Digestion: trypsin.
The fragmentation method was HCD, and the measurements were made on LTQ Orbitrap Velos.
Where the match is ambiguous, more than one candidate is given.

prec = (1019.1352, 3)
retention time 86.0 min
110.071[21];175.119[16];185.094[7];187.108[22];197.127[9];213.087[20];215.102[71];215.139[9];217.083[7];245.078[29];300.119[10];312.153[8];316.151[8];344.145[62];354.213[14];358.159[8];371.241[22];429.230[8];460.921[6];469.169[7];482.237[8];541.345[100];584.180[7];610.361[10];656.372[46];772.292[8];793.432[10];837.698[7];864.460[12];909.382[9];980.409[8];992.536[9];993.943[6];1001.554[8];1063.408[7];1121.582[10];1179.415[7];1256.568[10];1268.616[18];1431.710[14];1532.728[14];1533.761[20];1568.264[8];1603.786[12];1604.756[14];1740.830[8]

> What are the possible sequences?
VDEISPDIDDTDHATYFEQAHN(deam)GIPVR (99%)

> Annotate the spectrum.
110.071 → imm H
175.119 → y1
187.108 → a2
197.127 → int PV
213.087 → int PD
215.102 → b2
217.083 → int DT
245.078 → int DE
300.119 → int SPD
316.151 → a3
344.145 → b3
354.213 → y3-NH3
358.159 → int DEI
371.241 → y3
469.169 → int DTDH
541.345 → y5
656.372 → y6
793.432 → y7
864.460 → y8
992.536 → y9
1121.582 → y10
1256.568 → y22²⁺
1268.616 → y11
1431.710 → y12
1532.728 → y13
1603.786 → y14
1740.830 → y15

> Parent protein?
Aspartate carbamoyltransferase (pyrB, A0A558G866), residues 266 to 292.